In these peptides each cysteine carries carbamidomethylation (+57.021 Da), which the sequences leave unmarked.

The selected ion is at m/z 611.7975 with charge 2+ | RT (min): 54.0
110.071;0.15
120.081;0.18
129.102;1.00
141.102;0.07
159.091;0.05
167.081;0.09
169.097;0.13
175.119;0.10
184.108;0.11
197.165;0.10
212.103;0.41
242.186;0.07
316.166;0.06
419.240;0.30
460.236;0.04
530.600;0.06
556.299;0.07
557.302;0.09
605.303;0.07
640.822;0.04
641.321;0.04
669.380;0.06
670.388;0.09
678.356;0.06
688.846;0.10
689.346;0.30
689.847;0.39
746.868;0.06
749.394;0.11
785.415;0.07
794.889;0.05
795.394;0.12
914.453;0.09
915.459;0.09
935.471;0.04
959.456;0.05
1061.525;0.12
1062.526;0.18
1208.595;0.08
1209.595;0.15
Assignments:
y(1) +R: 175.119
y(5): 678.356
y(6) +A: 749.394
y(7) +W: 935.471
F immonium: 120.081
W immonium: 159.091
Ranking:
- ADTWADFLQR [90%]
Mods: none
Chemical formula: C55H79N15O17
Precursor error: +2.1 ppm
Intensity explained: 10%
Bond coverage: 4 of 9
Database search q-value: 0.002

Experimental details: Sampled organism(s): Scophthalmus maximus. Sample conditions: material: liver lipid droplets; time: 48 hours post-injection; treatment: PBS injection (control). The digestion used trypsin. The measurements used Q Exactive HF as the mass spectrometer and HCD for fragmentation.